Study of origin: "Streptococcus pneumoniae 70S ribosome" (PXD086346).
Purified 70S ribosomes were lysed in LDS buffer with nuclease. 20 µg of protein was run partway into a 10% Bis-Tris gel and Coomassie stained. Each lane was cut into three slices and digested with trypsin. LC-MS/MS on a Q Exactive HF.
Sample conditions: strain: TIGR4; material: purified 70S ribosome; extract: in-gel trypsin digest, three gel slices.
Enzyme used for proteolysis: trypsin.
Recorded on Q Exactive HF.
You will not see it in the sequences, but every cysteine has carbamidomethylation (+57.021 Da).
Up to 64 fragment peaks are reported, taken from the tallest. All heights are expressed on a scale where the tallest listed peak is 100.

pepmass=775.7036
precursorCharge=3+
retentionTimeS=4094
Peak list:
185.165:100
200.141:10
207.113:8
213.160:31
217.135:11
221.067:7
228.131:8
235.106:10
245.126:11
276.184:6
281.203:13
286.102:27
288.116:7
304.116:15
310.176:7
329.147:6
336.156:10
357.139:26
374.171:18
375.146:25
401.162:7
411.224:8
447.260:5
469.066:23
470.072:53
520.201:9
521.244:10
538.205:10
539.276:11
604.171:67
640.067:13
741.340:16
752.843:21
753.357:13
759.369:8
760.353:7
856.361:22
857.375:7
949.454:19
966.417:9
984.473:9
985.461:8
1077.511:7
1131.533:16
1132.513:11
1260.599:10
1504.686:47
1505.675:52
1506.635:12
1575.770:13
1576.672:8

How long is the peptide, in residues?
A total of 20 residues.

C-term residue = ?
The residue is lysine (K).

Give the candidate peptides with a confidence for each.
IVSDTAYAPFEFKDSDQTYK (very high, 99%)

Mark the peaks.
310.176 y2; 411.224 y3; 539.276 y4; 741.340 y6; 856.361 y7; 984.473 y8; 1131.533 y9; 1260.599 y10; 1504.686 y12; 752.843 y12 2+; 213.160 b2; 185.165 a2; 286.102 internal SDT-H2O; 304.116 internal SDT; 336.156 internal TAY; 374.171 internal PFE